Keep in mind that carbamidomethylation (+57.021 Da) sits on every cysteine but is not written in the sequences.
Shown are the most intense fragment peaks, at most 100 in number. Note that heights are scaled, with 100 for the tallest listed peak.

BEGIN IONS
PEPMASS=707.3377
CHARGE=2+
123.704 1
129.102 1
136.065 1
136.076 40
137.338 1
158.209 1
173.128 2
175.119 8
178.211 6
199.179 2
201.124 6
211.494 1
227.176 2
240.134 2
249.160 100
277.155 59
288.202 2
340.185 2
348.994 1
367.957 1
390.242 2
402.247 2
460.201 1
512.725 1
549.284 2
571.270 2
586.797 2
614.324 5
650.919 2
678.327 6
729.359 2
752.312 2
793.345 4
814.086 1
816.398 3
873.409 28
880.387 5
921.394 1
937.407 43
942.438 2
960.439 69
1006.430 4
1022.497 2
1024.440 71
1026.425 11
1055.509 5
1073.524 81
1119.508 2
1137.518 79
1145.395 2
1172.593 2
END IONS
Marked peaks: 175.119 -> y(1), 288.202 -> y(2), 402.247 -> y(3), 549.284 -> y(4), 678.327 -> y(5), 793.345 -> y(6), 880.387 -> y(7), 937.407 -> y(8), 1024.440 -> y(9), 512.725 -> y(9)²⁺, 1137.518 -> y(10), 277.155 -> b(2), 390.242 -> b(3), 614.324 -> y(5)-CH4SO, 729.359 -> y(6)-CH4SO, 873.409 -> y(8)-CH4SO, 460.201 -> y(8)-H2O²⁺, 960.439 -> y(9)-CH4SO, 1006.430 -> y(9)-H2O, 1073.524 -> y(10)-CH4SO, 1119.508 -> y(10)-H2O, 249.160 -> a(2), 173.128 -> internal LS-CO, 199.179 -> internal IL-CO, 201.124 -> internal LS, 227.176 -> internal IL, 136.076 -> immonium Y
Putative peptide: YILSGSDEM(+15.99)NIR, 99%
PTMs: oxidation on M9
Formula: C59H96N16O22S
Monoisotopic mass: 1412.6606 Da
Cleavages seen: 10 of 11
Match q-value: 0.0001
Neutral mass: 1412.661 Da
Order taken from the database: Y1-I2

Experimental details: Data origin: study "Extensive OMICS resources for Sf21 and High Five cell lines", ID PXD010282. Species in the dataset: Spodoptera frugiperda and Trichoplusia ni. Recorded for this sample: strain: High Five; material: cells; extract: tryptic peptides, high pH reversed-phase prefractionated; method: MaxQuant Andromeda peak list, HCD FTMS. The digesting enzyme was trypsin. Multiply charged fragments may be listed at their singly charged m/z, since the data were charge-deconvoluted.